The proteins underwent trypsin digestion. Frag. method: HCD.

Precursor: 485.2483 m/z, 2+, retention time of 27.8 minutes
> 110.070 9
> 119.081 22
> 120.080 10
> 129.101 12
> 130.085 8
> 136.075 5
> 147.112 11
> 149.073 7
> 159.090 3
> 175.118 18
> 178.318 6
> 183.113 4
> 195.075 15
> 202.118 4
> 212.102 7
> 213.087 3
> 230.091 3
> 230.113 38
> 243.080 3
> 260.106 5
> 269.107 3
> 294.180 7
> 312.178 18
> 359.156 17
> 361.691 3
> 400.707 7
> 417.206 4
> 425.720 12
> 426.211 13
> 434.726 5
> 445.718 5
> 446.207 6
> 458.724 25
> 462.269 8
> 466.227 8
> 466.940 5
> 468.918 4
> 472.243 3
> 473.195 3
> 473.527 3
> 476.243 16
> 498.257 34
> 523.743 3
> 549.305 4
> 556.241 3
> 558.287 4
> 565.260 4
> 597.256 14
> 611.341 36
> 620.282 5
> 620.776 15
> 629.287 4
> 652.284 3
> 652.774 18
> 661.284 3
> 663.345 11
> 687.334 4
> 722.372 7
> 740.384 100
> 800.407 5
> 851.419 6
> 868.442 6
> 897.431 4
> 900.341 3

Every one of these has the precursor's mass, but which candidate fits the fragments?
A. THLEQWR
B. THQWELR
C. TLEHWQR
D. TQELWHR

The answer is D. Count of matched b and y ions: 3 for A, 3 for B, 3 for C and 10 for D.

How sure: confident, 99%
Identified fragments: 175.12 = y1, 312.18 = y2, 498.26 = y3, 611.34 = y4, 740.38 = y5, 868.44 = y6, 434.73 = y6++, 230.11 = b2, 359.16 = b3, 472.24 = b4, 722.37 = y5-H2O, 361.69 = y5-H2O++, 851.42 = y6-NH3, 425.72 = y6-H2O++, 426.21 = y6-NH3++, 212.10 = b2-H2O, 213.09 = b2-NH3, 202.12 = a2, 476.24 = precursor-H2O++, 110.07 = imm H, 159.09 = imm W
Further peaks fit a co-eluting peptide: MQM[+15.9949]DMHNSPAFK, 3+, precursor 484.87. Ions: 147.11 = y1, 260.11 = b2, 294.18 = y2, 462.27 = y4, 549.31 = y5, 663.35 = y6, 800.41 = y7